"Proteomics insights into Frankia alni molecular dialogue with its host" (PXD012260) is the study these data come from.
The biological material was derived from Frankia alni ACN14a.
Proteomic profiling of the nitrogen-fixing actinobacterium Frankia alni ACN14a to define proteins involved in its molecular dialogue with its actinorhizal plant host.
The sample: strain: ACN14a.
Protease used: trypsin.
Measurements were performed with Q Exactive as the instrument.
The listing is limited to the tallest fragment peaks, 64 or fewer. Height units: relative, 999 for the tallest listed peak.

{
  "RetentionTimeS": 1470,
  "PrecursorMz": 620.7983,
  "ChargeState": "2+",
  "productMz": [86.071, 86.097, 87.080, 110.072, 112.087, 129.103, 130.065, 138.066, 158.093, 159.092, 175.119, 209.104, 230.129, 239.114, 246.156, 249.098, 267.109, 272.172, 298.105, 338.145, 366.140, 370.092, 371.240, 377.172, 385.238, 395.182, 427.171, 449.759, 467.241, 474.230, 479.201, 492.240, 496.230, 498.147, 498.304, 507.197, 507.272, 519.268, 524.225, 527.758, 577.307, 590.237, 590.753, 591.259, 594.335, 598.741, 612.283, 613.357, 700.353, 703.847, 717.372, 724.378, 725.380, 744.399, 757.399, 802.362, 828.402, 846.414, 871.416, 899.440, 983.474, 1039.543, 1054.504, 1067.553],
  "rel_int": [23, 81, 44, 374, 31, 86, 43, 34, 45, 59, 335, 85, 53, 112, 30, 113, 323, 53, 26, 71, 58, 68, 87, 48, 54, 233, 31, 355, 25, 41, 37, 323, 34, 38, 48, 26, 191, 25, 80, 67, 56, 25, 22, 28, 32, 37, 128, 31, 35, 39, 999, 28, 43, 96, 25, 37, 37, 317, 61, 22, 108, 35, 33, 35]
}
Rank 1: WAHEPTC(cam)LAR
Posterior probability: 99%
Next best: none close
PTMs: carbamidomethylation on C7
Elemental formula: C54H81N17O15S
Mass error: +0.1 ppm
Bonds covered: 7 of 9
Protein's organism: Frankia alni
Observed mass: 1239.582 Da
Matched peaks:
m/z 717.372: y6
m/z 110.072: immonium H
m/z 175.119: y1
m/z 267.109: internal HE
m/z 492.240: y8++
m/z 846.414: y7
m/z 395.182: b3
m/z 612.283: precursor-NH3++
m/z 249.098: internal HE-H2O
m/z 239.114: internal HE-CO
m/z 983.474: y8
m/z 209.104: internal AH
m/z 86.097: immonium L/I
m/z 524.225: b4
m/z 338.145: internal AHE
m/z 527.758: y9++
m/z 159.092: immonium W
m/z 230.129: a2
m/z 377.172: b3-H2O
m/z 158.093: y1-NH3
m/z 828.402: y7-H2O
m/z 496.230: a4
m/z 1054.504: y9
m/z 112.087: immonium R-NH3
m/z 246.156: y2
m/z 519.268: y4